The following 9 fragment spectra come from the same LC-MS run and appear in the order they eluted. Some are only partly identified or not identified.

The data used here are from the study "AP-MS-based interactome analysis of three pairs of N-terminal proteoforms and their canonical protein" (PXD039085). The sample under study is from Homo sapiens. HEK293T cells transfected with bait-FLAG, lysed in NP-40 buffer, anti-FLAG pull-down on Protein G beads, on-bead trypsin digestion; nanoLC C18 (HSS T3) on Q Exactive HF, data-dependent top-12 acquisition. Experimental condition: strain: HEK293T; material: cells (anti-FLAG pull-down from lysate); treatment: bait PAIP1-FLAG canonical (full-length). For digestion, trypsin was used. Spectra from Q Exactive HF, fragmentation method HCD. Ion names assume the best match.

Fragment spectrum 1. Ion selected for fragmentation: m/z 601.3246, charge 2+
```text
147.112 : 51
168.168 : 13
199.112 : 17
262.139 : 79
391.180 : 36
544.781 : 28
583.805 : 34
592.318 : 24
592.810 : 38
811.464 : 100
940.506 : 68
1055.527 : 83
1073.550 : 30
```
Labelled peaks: nothing assigned
Best candidate: unknown

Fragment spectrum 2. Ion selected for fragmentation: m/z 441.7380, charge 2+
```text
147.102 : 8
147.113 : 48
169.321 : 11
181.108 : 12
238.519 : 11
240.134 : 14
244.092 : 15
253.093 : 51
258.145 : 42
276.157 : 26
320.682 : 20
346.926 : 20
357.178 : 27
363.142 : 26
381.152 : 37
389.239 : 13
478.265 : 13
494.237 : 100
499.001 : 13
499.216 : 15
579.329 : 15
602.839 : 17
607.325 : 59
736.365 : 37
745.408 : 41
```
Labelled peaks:
147.11,y1
244.09,int DQ
253.09,b2
258.15,y2-H2O
276.16,y2
357.18,int DQL
363.14,b3-H2O
381.15,b3
389.24,y3
494.24,b4
579.33,a5
607.33,b5
736.37,b6
745.41,y6
Best candidate: HDQLIEK
Conf.: firm

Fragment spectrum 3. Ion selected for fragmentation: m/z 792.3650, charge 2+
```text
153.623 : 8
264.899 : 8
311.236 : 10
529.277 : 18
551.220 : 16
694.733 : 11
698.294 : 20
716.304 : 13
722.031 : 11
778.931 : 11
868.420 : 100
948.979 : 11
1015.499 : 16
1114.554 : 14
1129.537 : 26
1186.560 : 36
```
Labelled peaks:
529.28,y5
551.22,b8-H2O
698.29,b9-H2O
716.30,b9
868.42,y9
1015.50,y10
1129.54,y12
1186.56,y13
Best candidate: GGGPEGGGFPNGAGPAER
Conf.: good

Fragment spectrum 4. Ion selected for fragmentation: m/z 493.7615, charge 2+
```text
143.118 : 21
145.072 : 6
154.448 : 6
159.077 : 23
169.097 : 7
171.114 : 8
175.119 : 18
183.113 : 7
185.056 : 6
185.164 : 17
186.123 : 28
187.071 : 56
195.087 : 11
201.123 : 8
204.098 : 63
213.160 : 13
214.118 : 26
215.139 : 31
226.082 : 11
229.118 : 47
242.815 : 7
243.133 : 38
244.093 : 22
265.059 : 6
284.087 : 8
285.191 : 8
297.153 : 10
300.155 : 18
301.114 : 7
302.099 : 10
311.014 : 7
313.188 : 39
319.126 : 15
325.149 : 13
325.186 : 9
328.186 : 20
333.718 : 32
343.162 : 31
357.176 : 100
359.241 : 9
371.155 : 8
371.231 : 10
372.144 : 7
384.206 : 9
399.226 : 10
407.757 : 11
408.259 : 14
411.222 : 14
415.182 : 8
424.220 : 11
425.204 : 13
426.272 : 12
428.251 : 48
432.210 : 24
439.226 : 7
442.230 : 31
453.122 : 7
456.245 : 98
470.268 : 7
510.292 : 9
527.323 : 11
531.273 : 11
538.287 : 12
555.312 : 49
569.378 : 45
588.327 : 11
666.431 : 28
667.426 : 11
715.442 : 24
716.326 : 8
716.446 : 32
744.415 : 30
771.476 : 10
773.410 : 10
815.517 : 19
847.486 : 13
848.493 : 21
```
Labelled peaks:
187.07,y2-NH3
204.10,y2
215.14,a2
243.13,b2
300.16,int LDA
301.11,y3-H2O
302.10,y3-NH3
313.19,int NVV
319.13,y3
325.15,int ENV-H2O
328.19,int VLD
343.16,int ENV
357.18,b3
399.23,int VLDA
415.18,y4-NH3
426.27,int NVVL
428.25,a4
432.21,y4
442.23,int ENVV
456.25,b4
531.27,y5
538.29,b5-NH3
555.31,b5
Best candidate: IENVVLDAN
Conf.: firm

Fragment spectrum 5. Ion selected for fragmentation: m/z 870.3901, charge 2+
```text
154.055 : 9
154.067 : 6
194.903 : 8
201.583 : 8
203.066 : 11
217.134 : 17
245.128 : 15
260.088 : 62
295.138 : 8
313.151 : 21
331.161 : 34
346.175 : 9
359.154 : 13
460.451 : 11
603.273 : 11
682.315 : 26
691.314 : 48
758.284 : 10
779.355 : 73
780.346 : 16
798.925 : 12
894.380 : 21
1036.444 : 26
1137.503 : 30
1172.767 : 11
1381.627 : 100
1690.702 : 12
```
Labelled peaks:
203.07,b2
217.13,int PF-CO
245.13,int PF
260.09,b3
331.16,a4
346.18,int PFT
359.15,b4
603.27,b6
691.31,y12 2+
779.36,y6
894.38,y7
1036.44,y9
1137.50,y10
1381.63,y12
Best candidate: SDGVPFTAADPDYQEK
Conf.: firm

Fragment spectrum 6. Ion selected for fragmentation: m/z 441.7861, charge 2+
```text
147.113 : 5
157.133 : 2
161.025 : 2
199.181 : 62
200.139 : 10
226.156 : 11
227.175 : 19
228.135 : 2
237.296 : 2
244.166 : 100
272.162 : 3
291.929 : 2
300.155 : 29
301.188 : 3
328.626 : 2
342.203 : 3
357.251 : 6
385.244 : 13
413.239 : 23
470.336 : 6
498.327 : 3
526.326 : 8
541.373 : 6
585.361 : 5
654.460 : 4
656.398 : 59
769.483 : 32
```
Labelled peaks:
147.11,y1
199.18,a2
226.16,y2-H2O
227.18,b2
244.17,y2
300.16,int LAD
342.20,int DLI
357.25,y3
385.24,y7 2+
413.24,b4
470.34,y4
498.33,a5
526.33,b5
585.36,y5
656.40,y6
769.48,y7
Best candidate: ILADLIPK
Conf.: firm

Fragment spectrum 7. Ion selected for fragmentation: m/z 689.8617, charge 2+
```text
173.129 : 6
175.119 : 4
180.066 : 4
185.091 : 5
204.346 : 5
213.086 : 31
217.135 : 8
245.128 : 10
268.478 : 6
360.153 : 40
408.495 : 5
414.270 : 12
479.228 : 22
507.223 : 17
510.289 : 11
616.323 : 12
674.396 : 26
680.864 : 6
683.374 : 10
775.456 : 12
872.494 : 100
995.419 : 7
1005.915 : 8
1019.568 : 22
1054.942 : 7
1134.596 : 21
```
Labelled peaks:
175.12,y1
185.09,int PD-CO
213.09,int PD
217.14,a2
245.13,b2
360.15,b3
479.23,a4
507.22,b4
510.29,y9 2+
616.32,y11 2+
674.40,y6
680.86,prec-H2O 2+
775.46,y7
872.49,y8
1019.57,y9
1134.60,y10
Best candidate: FPDFPTPGVVFR
Conf.: firm

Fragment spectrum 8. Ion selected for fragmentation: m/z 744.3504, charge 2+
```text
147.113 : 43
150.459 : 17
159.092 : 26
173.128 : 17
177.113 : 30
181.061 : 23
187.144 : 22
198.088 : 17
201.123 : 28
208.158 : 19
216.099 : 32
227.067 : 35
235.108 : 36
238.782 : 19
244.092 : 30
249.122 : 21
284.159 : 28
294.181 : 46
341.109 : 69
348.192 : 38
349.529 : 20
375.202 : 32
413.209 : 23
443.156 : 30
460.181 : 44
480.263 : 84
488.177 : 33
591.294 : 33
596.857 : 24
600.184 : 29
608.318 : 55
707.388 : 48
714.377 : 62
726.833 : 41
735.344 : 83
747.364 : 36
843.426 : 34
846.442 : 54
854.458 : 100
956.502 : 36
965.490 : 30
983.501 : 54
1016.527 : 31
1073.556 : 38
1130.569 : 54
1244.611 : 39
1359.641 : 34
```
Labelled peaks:
147.11,y1
159.09,immonium W
216.10,a2
227.07,b2-NH3
244.09,b2
294.18,y2
341.11,b3-NH3
375.20,int FVQ
480.26,y3
488.18,b4-NH3
591.29,y4-NH3
608.32,y4
707.39,y5
735.34,prec-H2O 2+
854.46,y6
965.49,y7-H2O
983.50,y7
1130.57,y8
1244.61,y9
1359.64,y10
Best candidate: QDNFEFVQWFK
Conf.: firm

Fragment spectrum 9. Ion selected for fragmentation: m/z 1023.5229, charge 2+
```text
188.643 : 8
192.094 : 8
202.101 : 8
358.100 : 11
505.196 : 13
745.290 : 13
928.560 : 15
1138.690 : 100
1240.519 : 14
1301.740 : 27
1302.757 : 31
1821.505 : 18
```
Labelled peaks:
745.29,b8
928.56,y8
1138.69,y10
1301.74,y11
Best candidate: AADGDDSLYPIAVLIDELR
Conf.: tentative